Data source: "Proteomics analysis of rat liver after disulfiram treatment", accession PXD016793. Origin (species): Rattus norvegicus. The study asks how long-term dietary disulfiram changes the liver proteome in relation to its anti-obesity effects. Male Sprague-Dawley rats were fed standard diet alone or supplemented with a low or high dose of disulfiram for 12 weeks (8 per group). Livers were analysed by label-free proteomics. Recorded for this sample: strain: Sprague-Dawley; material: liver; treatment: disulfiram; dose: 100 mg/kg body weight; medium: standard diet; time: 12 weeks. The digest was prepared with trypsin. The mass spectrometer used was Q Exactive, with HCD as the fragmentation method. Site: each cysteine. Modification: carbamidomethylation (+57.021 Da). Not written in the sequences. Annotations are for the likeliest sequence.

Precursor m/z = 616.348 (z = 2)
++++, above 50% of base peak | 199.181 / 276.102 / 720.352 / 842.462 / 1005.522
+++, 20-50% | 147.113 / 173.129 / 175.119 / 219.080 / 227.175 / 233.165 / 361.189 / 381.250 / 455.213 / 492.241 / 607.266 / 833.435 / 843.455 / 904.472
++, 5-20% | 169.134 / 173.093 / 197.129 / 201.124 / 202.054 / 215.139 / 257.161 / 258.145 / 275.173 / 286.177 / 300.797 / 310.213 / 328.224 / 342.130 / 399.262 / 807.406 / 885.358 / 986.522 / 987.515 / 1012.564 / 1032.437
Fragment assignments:
175.119 → y1 +R
492.241 → y4 +STE
607.266 → y5 +D
720.352 → y6 +L
833.435 → y7 +I
904.472 → y8 +A
1005.522 → y9 +T
227.175 → b2 +LL
328.224 → b3 +T
399.262 → b4 +A
987.515 → y9-18
310.213 → b3-18
381.250 → b4-18
199.181 → a2
173.093 → TA internal
197.129 → LT-18 internal
215.139 → LT internal
286.177 → LTA internal
Possible sequences:
1. LLTAILDSTER (99%)
Modifications: none | Calculated mass: 1230.6820 Da | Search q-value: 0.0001 | Measured neutral mass: 1230.681 Da